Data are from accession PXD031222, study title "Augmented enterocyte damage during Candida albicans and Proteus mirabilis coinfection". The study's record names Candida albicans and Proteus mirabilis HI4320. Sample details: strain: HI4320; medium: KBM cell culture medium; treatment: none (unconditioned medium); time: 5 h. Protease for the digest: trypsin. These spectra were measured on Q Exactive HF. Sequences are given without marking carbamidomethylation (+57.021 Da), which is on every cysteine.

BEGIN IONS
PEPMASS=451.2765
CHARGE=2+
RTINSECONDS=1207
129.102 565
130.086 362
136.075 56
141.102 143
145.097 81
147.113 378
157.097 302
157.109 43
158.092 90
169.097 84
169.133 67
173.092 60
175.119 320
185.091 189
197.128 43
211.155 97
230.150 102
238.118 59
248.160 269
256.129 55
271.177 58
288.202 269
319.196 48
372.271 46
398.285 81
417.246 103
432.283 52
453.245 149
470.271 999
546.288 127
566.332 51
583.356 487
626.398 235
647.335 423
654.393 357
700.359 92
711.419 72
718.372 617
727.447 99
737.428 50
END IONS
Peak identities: y1-H2O = 129.102; y1-NH3 = 130.086; int(AT-CO) = 145.097; y1 = 147.113; int(AT) = 173.092; y2-H2O = 230.150; y2 = 248.160; y3 = 319.196; y4 = 432.283; b4-NH3 = 453.245; b4 = 470.271; b5-NH3 = 566.332; b5 = 583.356; a6 = 626.398; b6 = 654.393; b7-H2O = 737.428
Call: RVVDLATK
Match confidence: confident, 99%
Competing matches: n/a
Mods: none
Elemental formula: C39H72N12O12
Precursor mass error: -0.9 ppm
Backbone bonds with an ion: 4 of 7
Precursor neutral mass: 900.538 Da
Stretches of unproven order: R1-D4